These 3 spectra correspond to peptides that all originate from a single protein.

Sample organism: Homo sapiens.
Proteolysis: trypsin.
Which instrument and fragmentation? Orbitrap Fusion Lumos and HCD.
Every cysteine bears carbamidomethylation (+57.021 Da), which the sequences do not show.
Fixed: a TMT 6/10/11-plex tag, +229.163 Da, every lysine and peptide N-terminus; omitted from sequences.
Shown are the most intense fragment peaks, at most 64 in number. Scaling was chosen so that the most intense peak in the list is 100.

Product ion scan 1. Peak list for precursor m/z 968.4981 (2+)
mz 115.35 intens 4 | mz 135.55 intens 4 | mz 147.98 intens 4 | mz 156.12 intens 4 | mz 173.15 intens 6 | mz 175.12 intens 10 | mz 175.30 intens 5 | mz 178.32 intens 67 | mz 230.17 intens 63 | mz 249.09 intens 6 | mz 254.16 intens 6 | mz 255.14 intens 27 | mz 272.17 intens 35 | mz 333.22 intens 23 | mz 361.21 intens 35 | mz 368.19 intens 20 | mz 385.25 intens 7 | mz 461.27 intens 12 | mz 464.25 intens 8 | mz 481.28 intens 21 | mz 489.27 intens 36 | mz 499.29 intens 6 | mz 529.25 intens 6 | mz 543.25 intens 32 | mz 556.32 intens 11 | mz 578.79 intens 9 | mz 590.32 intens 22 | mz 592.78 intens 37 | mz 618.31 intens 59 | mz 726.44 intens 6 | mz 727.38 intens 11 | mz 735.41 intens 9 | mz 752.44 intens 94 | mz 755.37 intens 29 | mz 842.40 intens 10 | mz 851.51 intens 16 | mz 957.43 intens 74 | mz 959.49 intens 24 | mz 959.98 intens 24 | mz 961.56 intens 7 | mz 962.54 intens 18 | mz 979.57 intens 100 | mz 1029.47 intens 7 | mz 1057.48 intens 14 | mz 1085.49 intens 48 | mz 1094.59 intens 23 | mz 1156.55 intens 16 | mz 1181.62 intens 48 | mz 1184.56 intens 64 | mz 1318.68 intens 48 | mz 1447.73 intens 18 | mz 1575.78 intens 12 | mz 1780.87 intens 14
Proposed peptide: MQEHSDQVPVGNIPR (firm)
Explained peaks:
m/z 175.12: y1+
m/z 230.17: tag ion
m/z 255.14: y2-NH3+
m/z 272.17: y2+
m/z 333.22: a1+
m/z 361.21: b1+
m/z 368.19: internal PVGN
m/z 385.25: y3+
m/z 461.27: a2+
m/z 481.28: internal PVGNI
m/z 489.27: b2+
m/z 499.29: y4+
m/z 543.25: b7++
m/z 556.32: y5+
m/z 590.32: a3+
m/z 592.78: b8++
m/z 618.31: b3+
m/z 727.38: a4+
m/z 735.41: y7-NH3+
m/z 752.44: y7+
m/z 755.37: b4+
m/z 842.40: b5+
m/z 851.51: y8+
m/z 957.43: b6+
m/z 959.49: precursor-H2O++
m/z 959.98: precursor-NH3++
m/z 962.54: y9-NH3+
m/z 979.57: y9+
m/z 1085.49: b7+
m/z 1094.59: y10+
m/z 1156.55: a8+
m/z 1181.62: y11+
m/z 1184.56: b8+
m/z 1318.68: y12+
m/z 1447.73: y13+
m/z 1575.78: y14+

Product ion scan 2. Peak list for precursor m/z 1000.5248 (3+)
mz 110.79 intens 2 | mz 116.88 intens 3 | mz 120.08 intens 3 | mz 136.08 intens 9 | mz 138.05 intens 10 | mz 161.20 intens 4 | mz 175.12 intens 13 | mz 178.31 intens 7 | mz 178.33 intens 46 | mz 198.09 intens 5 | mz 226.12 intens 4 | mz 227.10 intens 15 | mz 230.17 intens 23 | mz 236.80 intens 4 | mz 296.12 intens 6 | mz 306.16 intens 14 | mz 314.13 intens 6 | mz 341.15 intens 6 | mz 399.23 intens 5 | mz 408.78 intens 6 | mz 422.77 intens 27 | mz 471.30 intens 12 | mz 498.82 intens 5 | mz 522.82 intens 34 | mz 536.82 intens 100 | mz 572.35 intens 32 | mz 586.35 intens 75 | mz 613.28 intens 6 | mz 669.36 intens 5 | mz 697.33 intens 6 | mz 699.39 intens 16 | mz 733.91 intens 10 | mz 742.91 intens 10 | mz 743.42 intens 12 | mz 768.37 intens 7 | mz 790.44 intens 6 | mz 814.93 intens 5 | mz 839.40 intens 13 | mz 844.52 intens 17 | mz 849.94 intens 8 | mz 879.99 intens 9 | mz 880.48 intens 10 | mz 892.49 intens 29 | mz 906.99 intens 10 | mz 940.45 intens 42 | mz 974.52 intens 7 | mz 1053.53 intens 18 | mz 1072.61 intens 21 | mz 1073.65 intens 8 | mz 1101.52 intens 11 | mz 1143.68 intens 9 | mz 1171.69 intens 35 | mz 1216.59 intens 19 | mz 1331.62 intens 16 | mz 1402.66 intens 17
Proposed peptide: EKQPMVPESLADYITAAYVEMR (firm)
Explained peaks:
m/z 136.08: immonium Y
m/z 175.12: y1+
m/z 226.12: internal QP
m/z 227.10: internal PE
m/z 230.17: tag ion
m/z 296.12: internal PES-H2O
m/z 306.16: y2+
m/z 314.13: internal PES
m/z 422.77: b3++
m/z 471.30: b4++
m/z 536.82: b5++
m/z 586.35: b6++
m/z 613.28: internal PESLAD
m/z 697.33: y5+
m/z 699.39: b8++
m/z 733.91: b9-H2O++
m/z 742.91: b9++
m/z 743.42: b9++ M+1
m/z 768.37: y6+
m/z 790.44: b10-H2O++
m/z 839.40: y7+
m/z 844.52: b3+
m/z 892.49: b12++
m/z 940.45: y8+
m/z 1053.53: y9+
m/z 1072.61: b5+
m/z 1171.69: b6+
m/z 1216.59: y10+
m/z 1331.62: y11+
m/z 1402.66: y12+

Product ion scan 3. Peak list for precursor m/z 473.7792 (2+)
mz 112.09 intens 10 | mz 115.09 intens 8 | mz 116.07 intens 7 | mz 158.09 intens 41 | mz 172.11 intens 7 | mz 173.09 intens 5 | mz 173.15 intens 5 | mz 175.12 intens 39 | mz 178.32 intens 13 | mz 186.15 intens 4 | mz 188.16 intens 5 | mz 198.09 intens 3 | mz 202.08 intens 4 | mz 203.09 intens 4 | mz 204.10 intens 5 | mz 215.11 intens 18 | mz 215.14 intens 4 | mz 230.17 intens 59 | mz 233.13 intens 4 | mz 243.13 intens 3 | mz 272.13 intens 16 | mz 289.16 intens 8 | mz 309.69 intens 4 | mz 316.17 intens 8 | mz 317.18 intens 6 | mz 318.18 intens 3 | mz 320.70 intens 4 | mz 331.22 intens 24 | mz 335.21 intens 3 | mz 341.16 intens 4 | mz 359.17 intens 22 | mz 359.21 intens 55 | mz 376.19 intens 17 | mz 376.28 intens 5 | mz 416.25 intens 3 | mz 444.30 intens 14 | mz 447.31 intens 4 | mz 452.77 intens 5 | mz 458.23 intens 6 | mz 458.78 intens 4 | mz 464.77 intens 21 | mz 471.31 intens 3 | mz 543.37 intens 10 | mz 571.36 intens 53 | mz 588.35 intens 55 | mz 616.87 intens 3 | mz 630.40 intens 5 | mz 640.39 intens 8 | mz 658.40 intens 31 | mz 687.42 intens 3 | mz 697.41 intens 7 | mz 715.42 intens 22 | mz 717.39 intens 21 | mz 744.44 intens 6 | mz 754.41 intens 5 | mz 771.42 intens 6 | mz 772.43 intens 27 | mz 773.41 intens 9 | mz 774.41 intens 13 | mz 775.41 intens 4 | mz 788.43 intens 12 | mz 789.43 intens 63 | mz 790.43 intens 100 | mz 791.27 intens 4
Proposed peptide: ELVSGGR (good)
Explained peaks:
m/z 112.09: immonium R-NH3
m/z 158.09: y1-NH3+
m/z 175.12: y1+
m/z 202.08: internal SGG
m/z 215.11: y2-NH3+
m/z 230.17: tag ion
m/z 272.13: y3-NH3+
m/z 289.16: y3+
m/z 331.22: a1+
m/z 359.17: y4-NH3+
m/z 359.21: b1+
m/z 376.19: y4+
m/z 444.30: a2+
m/z 458.23: y5-NH3+
m/z 464.77: precursor-H2O++
m/z 543.37: a3+
m/z 571.36: b3+
m/z 588.35: y6+
m/z 630.40: a4+
m/z 640.39: b4-H2O+
m/z 658.40: b4+
m/z 687.42: a5+
m/z 697.41: b5-H2O+
m/z 715.42: b5+

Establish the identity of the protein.
DNA replication licensing factor MCM7 (MCM7, P33993).

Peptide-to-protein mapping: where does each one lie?
MQEHSDQVPVGNIPR (237-251), EKQPMVPESLADYITAAYVEMR (568-589), ELVSGGR (667-673).

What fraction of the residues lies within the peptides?
Residue count: 44 covered of 719 total (6%).